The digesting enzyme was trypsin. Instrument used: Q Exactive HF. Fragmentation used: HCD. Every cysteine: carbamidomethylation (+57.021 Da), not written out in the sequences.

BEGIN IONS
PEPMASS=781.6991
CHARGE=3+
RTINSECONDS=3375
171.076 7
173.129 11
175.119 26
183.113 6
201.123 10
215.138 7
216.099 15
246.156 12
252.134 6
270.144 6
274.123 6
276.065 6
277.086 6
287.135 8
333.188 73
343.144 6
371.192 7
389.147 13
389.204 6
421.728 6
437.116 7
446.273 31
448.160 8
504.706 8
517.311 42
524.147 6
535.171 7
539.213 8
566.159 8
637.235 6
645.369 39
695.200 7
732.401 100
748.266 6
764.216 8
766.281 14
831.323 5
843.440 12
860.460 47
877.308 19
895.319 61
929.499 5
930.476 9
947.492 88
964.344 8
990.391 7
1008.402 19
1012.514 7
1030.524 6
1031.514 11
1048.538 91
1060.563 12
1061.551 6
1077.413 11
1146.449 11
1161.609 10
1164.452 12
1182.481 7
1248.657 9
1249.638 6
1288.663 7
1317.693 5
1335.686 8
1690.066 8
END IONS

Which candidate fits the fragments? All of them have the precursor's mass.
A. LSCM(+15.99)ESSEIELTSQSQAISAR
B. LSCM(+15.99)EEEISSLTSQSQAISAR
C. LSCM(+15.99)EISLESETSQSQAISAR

Choose B, LSCM(+15.99)EEEISSLTSQSQAISAR.

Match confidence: 0.99
Identified fragments: y7 at 732.40; y10 at 1048.54; y9 at 947.49; y3 at 333.19; b7 at 895.32; y8 at 860.46; y5 at 517.31; y6 at 645.37; y4 at 446.27; y1 at 175.12; b7-H2O at 877.31; b8 at 1008.40; internal SQ at 216.10; b6 at 766.28; y8-NH3 at 843.44; y2 at 246.16; b10-H2O at 1164.45; y10-NH3 at 1031.51; a2 at 173.13; b2 at 201.12; y12 at 1248.66; y13 at 1335.69; internal SQA at 287.14; internal CM(+15.99)EE at 566.16; internal M(+15.99)EEE at 535.17; b8-H2O at 990.39; internal CM(+15.99)E at 437.12; internal LT at 215.14; b2-H2O at 183.11; y10-H2O at 1030.52; y8-H2O^2+ at 421.73; b6-H2O at 748.27; b3-H2O at 343.14; internal SCM(+15.99)E at 524.15; b5 at 637.24; internal SSLT at 389.20; internal M(+15.99)E at 277.09; b7-CH4SO at 831.32